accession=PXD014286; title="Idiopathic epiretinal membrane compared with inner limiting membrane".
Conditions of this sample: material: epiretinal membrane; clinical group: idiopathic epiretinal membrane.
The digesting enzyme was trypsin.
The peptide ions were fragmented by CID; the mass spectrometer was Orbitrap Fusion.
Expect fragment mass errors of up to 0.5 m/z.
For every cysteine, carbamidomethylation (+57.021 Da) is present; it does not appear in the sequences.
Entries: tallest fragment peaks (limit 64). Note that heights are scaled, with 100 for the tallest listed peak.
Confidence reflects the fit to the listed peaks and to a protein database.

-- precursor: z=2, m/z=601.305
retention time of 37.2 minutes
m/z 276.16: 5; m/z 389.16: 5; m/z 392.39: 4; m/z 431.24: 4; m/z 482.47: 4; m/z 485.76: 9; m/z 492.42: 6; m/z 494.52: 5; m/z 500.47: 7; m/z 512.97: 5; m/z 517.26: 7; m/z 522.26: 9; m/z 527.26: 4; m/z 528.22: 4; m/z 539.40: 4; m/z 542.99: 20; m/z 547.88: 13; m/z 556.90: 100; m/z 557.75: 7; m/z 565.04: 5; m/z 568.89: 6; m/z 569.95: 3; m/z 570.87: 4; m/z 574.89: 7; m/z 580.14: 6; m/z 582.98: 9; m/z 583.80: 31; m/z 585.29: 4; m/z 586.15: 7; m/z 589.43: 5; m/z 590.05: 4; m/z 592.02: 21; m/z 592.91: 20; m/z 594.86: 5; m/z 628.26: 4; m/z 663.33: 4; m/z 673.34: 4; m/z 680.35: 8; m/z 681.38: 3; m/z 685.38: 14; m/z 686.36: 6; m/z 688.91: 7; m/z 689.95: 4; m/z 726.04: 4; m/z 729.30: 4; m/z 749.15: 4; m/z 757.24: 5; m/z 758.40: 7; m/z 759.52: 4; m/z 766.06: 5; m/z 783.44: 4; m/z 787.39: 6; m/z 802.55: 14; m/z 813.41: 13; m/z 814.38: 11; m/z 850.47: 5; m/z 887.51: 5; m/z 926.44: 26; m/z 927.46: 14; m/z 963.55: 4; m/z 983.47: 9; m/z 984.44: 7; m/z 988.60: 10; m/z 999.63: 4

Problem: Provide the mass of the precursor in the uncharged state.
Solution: The value is 1200.595 Da, the product of (m/z − 1.00728) and 2.

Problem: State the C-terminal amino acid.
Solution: A (alanine).

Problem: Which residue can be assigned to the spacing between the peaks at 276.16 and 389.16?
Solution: It works out to 113.00, which fits leucine or isoleucine (L/I) (residue mass 113.08).

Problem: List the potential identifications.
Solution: {"VHWVYQLGEA": "very strong"}

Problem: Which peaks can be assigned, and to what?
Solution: 556.90 b9++, 926.44 b7, 542.99 y9-H2O++, 927.46 b7 M+1, 685.38 b5, 813.41 b6, 983.47 b8, 522.26 b4, 680.35 y6, 984.44 b8 M+1, 517.26 y5, 686.36 b5 M+1, 389.16 y4, 276.16 y3, 663.33 y6-NH3, 681.38 y6 M+1

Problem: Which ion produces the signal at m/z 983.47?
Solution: m/z 983.47, ion b8, the first 8 residues (VHWVYQLG), charge 1+.

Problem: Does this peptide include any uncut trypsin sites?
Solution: Missed cleavages: none.

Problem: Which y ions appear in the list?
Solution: y3, y4, y5 and y6.

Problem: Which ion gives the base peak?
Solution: The identity of the m/z 556.90 peak is b9++: the first 9 residues (VHWVYQLGE), charge 2+.